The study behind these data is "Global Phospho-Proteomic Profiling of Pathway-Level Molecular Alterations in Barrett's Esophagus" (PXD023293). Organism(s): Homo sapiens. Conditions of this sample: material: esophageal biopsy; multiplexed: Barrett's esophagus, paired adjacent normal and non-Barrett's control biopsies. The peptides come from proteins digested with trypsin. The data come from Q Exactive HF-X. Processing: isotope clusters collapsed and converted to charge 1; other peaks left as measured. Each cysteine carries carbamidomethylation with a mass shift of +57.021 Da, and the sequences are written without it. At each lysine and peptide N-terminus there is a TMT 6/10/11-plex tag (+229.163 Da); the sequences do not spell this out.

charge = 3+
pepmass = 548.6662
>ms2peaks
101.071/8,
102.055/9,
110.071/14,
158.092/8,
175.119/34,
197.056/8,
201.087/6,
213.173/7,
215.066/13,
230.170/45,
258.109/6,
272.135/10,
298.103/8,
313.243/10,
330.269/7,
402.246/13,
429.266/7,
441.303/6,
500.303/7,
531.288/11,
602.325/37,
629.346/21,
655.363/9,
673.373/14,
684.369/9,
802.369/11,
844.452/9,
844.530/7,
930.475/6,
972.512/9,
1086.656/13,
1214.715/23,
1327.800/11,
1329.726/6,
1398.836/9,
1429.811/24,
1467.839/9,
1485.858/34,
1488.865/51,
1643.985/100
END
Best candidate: QEKLEQLAAR
ID confidence: 99%
Modifications: only the fixed ones
Chemical formula: C66[13C]8H128N18[15N]2O21
Calculated mass: 1642.9772 Da
Precursor error: -0.3 ppm
Bonds covered: 6 of 9
Source protein: Spectrin beta chain, non-erythrocytic 2 (SPTBN2, O15020)
Organism: Homo sapiens
Precursor neutral mass: 1642.977 Da
Residues whose order the peaks leave open: Q1-K3, L4-E5
Fragment matches: 1643.985: p, 230.170: cleaved tag, 175.119: y1, 1214.715: b6, 1086.656: b5, 1327.800: b7, 102.055: E immonium, 1398.836: b8, 158.092: y1-NH3, 101.071: Q immonium, 844.530: b3